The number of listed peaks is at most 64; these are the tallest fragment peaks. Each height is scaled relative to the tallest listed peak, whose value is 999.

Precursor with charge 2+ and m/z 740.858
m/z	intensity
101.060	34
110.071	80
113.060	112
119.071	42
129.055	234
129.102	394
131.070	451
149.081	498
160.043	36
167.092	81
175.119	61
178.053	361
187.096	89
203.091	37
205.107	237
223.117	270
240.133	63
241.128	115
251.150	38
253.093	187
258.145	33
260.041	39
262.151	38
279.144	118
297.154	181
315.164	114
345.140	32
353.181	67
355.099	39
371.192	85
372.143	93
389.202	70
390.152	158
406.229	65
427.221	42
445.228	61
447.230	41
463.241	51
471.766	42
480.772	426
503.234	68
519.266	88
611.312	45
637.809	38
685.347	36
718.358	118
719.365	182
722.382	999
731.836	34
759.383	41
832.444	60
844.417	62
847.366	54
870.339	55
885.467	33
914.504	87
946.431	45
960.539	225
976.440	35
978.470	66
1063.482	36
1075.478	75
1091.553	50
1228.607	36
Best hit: DHHISGAEVEKAST
ID confidence: fairly confident
Modifications: none
Elemental formula: C61H97N19O24
Calculated monoisotopic mass: 1479.6954 Da
Source protein: Testis-specific serine/threonine-protein kinase 2 (Tssk2, O54863)
Species: Mus musculus
Fragment ions: imm H = 110.071; b2 = 253.093; b3-H2O = 372.143; y4-NH3 = 389.202; b3 = 390.152; y4 = 406.229; b4 = 503.234; b12(2+) = 637.809; b8 = 847.366; b9 = 946.431; y10 = 978.470; b10 = 1075.478; y11 = 1091.553; y12 = 1228.607

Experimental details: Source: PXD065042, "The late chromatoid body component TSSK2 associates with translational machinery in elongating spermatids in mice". The specimen is from Mus musculus. Experimental condition: strain: C57BL/6; material: testis lysate; treatment: anti-TSSK2 immunoprecipitation; extract: co-immunoprecipitation on Protein G beads. Protease: trypsin. The instrument in this experiment was Q Exactive HF; ions were fragmented by HCD.